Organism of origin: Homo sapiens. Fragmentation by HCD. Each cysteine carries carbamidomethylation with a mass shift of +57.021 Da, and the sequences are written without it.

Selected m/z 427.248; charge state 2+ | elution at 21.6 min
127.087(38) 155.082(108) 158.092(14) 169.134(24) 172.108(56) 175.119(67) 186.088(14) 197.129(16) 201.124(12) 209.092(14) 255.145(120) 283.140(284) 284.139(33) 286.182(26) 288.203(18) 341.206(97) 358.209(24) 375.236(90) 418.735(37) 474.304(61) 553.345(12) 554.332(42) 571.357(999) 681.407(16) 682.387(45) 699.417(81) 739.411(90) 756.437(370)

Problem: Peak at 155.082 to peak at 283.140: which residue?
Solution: It works out to 128.058, which fits glutamine (Q) (residue mass 128.059).

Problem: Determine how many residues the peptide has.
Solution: The peptide has 8 residues.

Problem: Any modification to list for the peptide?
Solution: Modifications to report: none.

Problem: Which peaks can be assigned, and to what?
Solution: [(175.119, "y(1)"), (288.203, "y(2)"), (375.236, "y(3)"), (474.304, "y(4)"), (571.357, "y(5)"), (286.182, "y(5)^2"), (699.417, "y(6)"), (756.437, "y(7)"), (155.082, "b(2)"), (283.140, "b(3)"), (158.092, "y(1)-17"), (358.209, "y(3)-17"), (553.345, "y(5)-18"), (554.332, "y(5)-17"), (681.407, "y(6)-18"), (682.387, "y(6)-17"), (341.206, "y(6)-18^2"), (739.411, "y(7)-17"), (127.087, "a(2)"), (255.145, "a(3)"), (418.735, "prec-17^2"), (169.134, "PV-28 internal"), (186.088, "GQ internal"), (197.129, "PV internal"), (201.124, "SL internal")]

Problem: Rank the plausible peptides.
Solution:
1) PGQPVSLR (high, 99%)